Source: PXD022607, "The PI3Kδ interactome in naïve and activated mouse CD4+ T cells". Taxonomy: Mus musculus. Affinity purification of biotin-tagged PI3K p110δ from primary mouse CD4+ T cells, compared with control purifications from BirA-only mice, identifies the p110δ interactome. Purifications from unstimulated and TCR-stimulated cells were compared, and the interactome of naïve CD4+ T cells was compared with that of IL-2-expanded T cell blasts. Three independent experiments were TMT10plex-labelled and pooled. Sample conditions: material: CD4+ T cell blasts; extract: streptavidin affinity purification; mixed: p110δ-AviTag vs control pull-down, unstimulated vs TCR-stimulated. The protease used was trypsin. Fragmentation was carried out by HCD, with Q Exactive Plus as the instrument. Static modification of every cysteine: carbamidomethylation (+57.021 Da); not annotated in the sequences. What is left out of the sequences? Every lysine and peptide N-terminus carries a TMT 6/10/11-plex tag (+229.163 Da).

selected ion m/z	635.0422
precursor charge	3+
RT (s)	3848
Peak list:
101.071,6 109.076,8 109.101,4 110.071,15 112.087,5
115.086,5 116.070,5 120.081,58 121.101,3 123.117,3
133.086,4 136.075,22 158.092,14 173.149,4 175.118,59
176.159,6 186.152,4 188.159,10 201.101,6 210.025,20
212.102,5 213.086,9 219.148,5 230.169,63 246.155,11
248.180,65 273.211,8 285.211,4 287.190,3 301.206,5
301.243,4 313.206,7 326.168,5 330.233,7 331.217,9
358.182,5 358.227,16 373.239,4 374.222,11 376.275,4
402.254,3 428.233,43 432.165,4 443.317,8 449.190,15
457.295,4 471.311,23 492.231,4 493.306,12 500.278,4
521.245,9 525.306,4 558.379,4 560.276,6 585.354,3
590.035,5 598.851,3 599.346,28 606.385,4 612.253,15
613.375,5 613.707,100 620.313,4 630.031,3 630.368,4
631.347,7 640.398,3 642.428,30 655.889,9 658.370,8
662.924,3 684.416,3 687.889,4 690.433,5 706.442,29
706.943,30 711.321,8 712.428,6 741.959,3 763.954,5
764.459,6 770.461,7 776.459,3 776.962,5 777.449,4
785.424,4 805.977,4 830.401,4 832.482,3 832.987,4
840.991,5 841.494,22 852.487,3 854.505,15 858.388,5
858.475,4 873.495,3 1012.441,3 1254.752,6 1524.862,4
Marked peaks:
  175.118 y1
  642.428 y5
  854.505 y7
  606.385 y8^2
  662.924 y9^2
  706.442 y10^2
  763.954 y11^2
  492.231 b2
  525.306 b5^2
  631.347 b7^2
  687.889 b8^2
  158.092 y1-NH3
  313.206 y5-NH3^2
  428.233 b2-CH4SO
  613.707 p-CH4SO^3
  101.071 Imm-Q
  112.087 Imm-R-NH3
  230.169 tag ion
  706.943 y10^2 isotope
  764.459 y11^2 isotope
Sequence: M[Oxidation]N[Deamidated]SIKPDLIQLR (confidence 99%)
Calculated monoisotopic mass: 1902.1014 Da
Precursor neutral mass: 1902.105 Da
Order not fixed by the main ion series: P6-D7, I9-L11